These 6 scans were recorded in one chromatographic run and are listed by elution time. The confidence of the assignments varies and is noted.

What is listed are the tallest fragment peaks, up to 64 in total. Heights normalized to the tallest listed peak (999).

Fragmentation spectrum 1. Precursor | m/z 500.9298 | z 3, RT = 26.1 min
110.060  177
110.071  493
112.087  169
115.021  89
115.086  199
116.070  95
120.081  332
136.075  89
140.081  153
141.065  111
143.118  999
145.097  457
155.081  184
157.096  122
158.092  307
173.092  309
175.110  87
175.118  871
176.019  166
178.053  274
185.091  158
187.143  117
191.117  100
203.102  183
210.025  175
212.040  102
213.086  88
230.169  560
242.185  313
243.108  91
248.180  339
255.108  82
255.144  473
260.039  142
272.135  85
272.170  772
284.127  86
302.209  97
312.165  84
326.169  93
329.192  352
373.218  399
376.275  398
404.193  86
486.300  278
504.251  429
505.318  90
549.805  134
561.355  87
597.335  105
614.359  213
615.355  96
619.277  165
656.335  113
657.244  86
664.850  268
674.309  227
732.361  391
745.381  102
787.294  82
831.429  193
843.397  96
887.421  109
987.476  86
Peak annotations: [(112.087, "R-NH3 immonium"), (145.097, "a2"), (155.081, "b2-H2O"), (158.092, "y1-NH3"), (173.092, "b2"), (175.118, "y1"), (255.144, "y2-NH3"), (272.170, "y2"), (373.218, "y3"), (486.300, "y4"), (549.805, "y9++"), (597.335, "y5-NH3"), (614.359, "y5"), (656.335, "y11-NH3++"), (664.850, "y11++"), (674.309, "b6"), (887.421, "b8")]
Potential peptides: {"ATTERDVNQLTPR": "very strong, 99%"}
Precursor neutral mass: 1499.768 Da

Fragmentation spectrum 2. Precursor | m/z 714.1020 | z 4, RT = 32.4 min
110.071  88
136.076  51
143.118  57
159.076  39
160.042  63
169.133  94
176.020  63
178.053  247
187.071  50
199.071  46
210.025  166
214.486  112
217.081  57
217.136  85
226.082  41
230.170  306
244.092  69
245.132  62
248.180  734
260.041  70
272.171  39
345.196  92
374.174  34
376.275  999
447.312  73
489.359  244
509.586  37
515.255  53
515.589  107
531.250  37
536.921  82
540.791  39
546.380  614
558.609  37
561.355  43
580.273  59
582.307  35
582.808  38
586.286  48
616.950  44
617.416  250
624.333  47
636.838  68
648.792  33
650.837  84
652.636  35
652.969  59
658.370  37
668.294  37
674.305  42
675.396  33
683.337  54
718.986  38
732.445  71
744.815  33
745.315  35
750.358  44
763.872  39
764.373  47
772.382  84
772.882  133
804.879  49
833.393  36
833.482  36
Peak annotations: [(110.071, "H immonium"), (217.136, "a2"), (230.170, "tag ion"), (244.092, "int. GAD"), (245.132, "b2"), (374.174, "b3"), (376.275, "y1"), (447.312, "y2"), (561.355, "y3"), (658.370, "y4-NH3"), (675.396, "y4")]
Potential peptides: {"LMEIAQQQHAQQQTAGADASANNAK(+229.16)": "strong, 85%"}
Precursor neutral mass: 2852.379 Da

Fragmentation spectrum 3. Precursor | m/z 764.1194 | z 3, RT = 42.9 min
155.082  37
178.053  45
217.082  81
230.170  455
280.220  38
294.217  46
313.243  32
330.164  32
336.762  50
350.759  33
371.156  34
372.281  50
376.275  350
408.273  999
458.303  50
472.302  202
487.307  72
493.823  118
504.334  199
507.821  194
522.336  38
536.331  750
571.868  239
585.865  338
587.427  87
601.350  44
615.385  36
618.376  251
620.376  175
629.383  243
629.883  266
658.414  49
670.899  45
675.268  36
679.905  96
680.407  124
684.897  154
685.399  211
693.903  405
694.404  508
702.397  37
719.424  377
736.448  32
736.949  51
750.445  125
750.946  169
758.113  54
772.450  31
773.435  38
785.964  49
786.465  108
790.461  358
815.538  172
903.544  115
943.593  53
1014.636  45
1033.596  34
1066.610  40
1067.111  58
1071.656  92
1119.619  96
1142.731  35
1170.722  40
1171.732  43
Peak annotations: [(217.082, "int. SE"), (230.170, "tag ion"), (294.217, "b1++"), (330.164, "int. SEL"), (350.759, "b2++"), (376.275, "y1"), (408.273, "b3++"), (472.302, "b4++"), (487.307, "y2-NH3"), (504.334, "y2"), (507.821, "b5++"), (536.331, "b6++"), (585.865, "b7++"), (587.427, "b1"), (601.350, "y3-NH3"), (618.376, "y3"), (620.376, "b8-H2O++"), (629.383, "b8++"), (629.883, "b8++ isotope"), (684.897, "b9-H2O++"), (685.399, "b9-H2O++ isotope"), (693.903, "b9++"), (694.404, "b9++ isotope"), (702.397, "y4-NH3"), (719.424, "y4"), (750.445, "b10++"), (750.946, "b10++ isotope"), (758.113, "prec-NH3+++"), (772.450, "y5-H2O"), (773.435, "y5-NH3"), (785.964, "b11++"), (786.465, "b11++ isotope"), (790.461, "y5"), (815.538, "b3"), (903.544, "y6"), (943.593, "b4"), (1014.636, "b5"), (1071.656, "b6"), (1119.619, "y8"), (1142.731, "a7"), (1170.722, "b7"), (1171.732, "b7 isotope")]
Potential peptides: {"(+229.16)-K(+229.16)LDQAGVSELATNQK(+229.16) as its M+1 isotope": "very strong, 99%"}
Precursor neutral mass: 2289.336 Da (M+1 peak)

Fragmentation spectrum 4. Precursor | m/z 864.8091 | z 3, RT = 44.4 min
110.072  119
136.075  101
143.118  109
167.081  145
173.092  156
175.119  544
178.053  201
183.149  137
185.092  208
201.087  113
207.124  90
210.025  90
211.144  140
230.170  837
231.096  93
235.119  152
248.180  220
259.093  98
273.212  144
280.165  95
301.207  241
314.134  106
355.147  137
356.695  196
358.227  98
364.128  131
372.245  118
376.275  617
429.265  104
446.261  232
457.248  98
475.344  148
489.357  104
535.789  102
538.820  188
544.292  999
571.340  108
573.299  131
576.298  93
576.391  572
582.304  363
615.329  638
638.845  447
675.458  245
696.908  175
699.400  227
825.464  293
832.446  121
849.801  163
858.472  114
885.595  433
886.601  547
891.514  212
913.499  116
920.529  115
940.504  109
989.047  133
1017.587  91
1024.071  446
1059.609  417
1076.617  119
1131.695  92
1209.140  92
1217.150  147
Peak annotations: [(175.119, "y1"), (230.170, "tag ion"), (273.212, "a1"), (301.207, "b1"), (372.245, "b2"), (429.265, "b3"), (446.261, "y8-NH3++"), (538.820, "y10++"), (544.292, "b4"), (615.329, "b5"), (825.464, "b7"), (858.472, "prec-NH3+++"), (891.514, "y8-NH3"), (1024.071, "y20++"), (1059.609, "y10-NH3")]
Potential peptides: {"(+229.16)-AAGDAPLSGTETTLPAPPRGVVQR as its M+2 isotope": "strong, 90%"}
Precursor neutral mass: 2591.405 Da (M+2 peak)

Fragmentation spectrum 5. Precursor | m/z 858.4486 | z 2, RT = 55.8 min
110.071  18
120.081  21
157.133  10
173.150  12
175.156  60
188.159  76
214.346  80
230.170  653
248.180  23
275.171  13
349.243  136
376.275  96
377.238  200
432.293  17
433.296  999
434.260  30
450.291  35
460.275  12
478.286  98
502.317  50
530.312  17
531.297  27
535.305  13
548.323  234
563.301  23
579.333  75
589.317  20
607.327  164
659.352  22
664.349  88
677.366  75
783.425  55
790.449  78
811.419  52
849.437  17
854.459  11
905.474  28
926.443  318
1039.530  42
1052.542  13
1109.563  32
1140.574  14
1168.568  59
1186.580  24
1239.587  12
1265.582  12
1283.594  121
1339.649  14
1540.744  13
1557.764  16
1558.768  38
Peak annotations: [(120.081, "F immonium"), (230.170, "tag ion"), (349.243, "a1"), (376.275, "y1"), (377.238, "b1"), (433.296, "y2"), (450.291, "a2"), (460.275, "b2-H2O"), (478.286, "b2"), (530.312, "y3-H2O"), (531.297, "y3-NH3"), (548.323, "y3"), (579.333, "a3"), (589.317, "b3-H2O"), (607.327, "b3"), (659.352, "y4-H2O"), (664.349, "b4"), (677.366, "y4"), (783.425, "a5"), (790.449, "y5"), (811.419, "b5"), (849.437, "prec-H2O++"), (905.474, "y6"), (926.443, "b6"), (1039.530, "b7"), (1052.542, "y7"), (1109.563, "y8"), (1140.574, "a8"), (1168.568, "b8"), (1265.582, "b9-H2O"), (1283.594, "b9"), (1339.649, "y10")]
Potential peptides: {"(+229.16)-FTEGFDIEN(+0.98)GK(+229.16)": "very strong, 99%"}
Precursor neutral mass: 1714.883 Da

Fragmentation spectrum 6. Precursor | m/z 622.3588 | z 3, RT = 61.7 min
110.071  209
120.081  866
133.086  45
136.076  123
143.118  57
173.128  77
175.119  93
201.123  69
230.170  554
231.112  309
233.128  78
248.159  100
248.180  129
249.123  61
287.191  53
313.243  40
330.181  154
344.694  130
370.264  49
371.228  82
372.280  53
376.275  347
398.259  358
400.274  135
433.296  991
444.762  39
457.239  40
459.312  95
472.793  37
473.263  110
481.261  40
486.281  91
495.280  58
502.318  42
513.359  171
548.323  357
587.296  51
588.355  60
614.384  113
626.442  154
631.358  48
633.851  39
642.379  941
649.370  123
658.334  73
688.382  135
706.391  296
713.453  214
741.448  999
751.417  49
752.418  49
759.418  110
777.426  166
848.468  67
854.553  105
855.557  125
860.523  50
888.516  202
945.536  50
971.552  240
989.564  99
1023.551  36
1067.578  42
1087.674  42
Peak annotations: [(120.081, "F immonium"), (173.128, "int. TV-CO"), (201.123, "int. TV"), (230.170, "tag ion"), (231.112, "int. FT-H2O"), (249.123, "int. FT"), (344.694, "y5-NH3++"), (370.264, "a2"), (376.275, "y1"), (398.259, "b2"), (433.296, "y2"), (614.384, "a4"), (631.358, "y4-NH3"), (642.379, "b4"), (688.382, "y5-NH3"), (713.453, "a5"), (741.448, "b5"), (759.418, "y6-NH3"), (860.523, "a6"), (888.516, "b6"), (971.552, "b7-H2O"), (989.564, "b7")]
Potential peptides: {"(+229.16)-PAPFVFTVAGTNGK(+229.16) as its M+1 isotope": "moderate, 80%"}
Precursor neutral mass: 1864.055 Da (M+1 peak)

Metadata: Protein digestion was performed with trypsin.